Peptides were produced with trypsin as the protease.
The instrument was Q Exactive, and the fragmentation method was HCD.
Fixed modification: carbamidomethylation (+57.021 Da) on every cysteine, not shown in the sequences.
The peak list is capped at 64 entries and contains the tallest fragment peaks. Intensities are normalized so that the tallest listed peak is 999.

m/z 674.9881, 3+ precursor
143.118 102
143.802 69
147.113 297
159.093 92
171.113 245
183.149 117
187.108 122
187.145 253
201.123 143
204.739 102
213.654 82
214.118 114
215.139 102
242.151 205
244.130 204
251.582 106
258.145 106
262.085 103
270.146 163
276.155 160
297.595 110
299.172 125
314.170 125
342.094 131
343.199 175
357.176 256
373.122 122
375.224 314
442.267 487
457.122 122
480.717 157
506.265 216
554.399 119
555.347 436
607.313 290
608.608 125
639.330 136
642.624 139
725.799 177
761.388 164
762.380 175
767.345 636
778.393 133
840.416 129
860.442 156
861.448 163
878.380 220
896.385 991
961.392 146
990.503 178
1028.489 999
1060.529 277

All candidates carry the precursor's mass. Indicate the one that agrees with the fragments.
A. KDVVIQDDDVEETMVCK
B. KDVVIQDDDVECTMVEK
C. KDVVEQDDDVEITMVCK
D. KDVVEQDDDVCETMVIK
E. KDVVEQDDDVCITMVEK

Chosen: B (KDVVIQDDDVECTMVEK). The counts of b and y ions that match are 8 for A, 12 for B, 4 for C, 4 for D and 8 for E.

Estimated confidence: 99%
Marked peaks: 1028.489 b9, 896.385 y7, 767.345 y6, 442.267 b4, 555.347 b5, 375.224 y3, 147.113 y1, 607.313 y5, 357.176 IQD internal, 878.380 y7-H2O, 506.265 y4, 242.151 IQ internal, 244.130 b2, 725.799 y12-H2O++, 343.199 b3, 276.155 y2, 314.170 DVV internal, 258.145 y2-H2O, 262.085 CT internal